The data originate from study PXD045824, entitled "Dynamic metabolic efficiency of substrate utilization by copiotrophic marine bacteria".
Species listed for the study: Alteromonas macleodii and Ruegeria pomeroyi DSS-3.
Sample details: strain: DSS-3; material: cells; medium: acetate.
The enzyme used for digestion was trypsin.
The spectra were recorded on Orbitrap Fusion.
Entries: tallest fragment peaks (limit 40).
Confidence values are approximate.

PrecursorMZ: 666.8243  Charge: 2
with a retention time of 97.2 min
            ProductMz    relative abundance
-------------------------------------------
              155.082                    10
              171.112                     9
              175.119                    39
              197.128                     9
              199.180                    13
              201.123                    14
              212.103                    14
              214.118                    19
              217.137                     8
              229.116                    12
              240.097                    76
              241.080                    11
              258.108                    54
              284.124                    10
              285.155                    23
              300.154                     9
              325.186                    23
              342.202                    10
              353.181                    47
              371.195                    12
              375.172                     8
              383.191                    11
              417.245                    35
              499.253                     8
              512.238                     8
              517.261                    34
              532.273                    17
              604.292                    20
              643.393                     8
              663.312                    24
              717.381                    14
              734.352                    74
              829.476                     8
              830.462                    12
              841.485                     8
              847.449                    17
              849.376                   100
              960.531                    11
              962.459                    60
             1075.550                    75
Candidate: EQLLDAMDIER
Assignment confidence: high, 99%
Modifications: none | Molecular formula: C55H93N15O21S | Error: -3.8 ppm | Backbone bonds with an ion: 8 of 10 | From protein: Elongation factor 4 (lepA, Q5LUS0) | Protein positions: 41-51 | Protein's organism: Ruegeria pomeroyi | Neutral mass: 1331.634 Da
Explained peaks:
y1 +R	175.119
y3 +IE	417.245
y4 +D	532.273
y5 +M	663.312
y6 +A	734.352
y7 +D	849.376
y8 +L	962.459
y9 +L	1075.550
b2 +EQ	258.108
b3 +L	371.195
b2-H2O	240.097
b2-NH3	241.080
b3-H2O	353.181
internal LD-CO	201.123
internal LD	229.116
internal LDA	300.154
internal LLD	342.202